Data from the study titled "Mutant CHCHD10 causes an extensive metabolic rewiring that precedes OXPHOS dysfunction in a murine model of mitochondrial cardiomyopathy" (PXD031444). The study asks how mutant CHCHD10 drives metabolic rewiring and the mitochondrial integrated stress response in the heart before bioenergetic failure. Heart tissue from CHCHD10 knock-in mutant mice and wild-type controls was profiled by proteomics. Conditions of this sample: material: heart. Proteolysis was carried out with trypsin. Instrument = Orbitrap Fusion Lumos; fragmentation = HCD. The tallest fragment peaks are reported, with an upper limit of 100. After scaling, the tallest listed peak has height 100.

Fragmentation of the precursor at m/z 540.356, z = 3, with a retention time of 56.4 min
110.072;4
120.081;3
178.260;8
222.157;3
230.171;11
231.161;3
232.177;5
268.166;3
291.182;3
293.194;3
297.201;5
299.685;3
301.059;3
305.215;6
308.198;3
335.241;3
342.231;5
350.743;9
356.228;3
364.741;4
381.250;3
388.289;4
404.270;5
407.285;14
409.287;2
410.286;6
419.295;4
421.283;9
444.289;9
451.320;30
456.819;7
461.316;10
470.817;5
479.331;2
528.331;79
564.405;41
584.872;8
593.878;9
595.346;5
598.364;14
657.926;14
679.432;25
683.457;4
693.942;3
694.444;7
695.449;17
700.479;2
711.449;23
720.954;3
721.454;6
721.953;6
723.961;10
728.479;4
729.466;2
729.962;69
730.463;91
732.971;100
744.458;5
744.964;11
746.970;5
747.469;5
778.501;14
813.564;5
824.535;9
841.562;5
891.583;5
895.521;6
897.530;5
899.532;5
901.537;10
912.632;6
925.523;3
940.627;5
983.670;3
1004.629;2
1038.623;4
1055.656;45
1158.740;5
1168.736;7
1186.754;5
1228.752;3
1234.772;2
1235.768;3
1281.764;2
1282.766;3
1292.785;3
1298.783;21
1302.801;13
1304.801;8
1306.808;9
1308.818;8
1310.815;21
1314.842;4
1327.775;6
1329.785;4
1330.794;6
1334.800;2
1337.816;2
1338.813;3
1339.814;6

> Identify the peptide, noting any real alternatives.
(tmtpro)-RPGIIVDLK(tmtpro)
Estimated confidence: 99%

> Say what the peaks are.
b1++ = 231.161; int PGI = 268.166; b3-NH3++ = 299.685; intact tag = 305.215; b3++ = 308.198; b4-NH3++ = 356.228; b4++ = 364.741; int PGII = 381.250; b5++ = 421.283; y1 = 451.320; b1 = 461.316; b6++ = 470.817; b7++ = 528.331; y2 = 564.405; b8++ = 584.872; int PGIIVD = 595.346; b3-NH3 = 598.364; y3 = 679.432; a4 = 700.479; b4-NH3 = 711.449; b4 = 728.479; y4 = 778.501; a5 = 813.564; b5-NH3 = 824.535; b5 = 841.562; y5 = 891.583; a6 = 912.632; b6 = 940.627; b7-NH3 = 1038.623; b7 = 1055.656; y8 = 1158.740; b8 = 1168.736

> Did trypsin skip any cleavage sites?
Count: 0.

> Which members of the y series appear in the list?
y1, y2, y3, y4, y5 and y8.

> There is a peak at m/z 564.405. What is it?
m/z 564.405, ion y2, the last 2 residues (LK), charge 1+.

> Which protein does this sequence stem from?
Nebulette (Nebl, B7ZCI2), residues 834 to 842.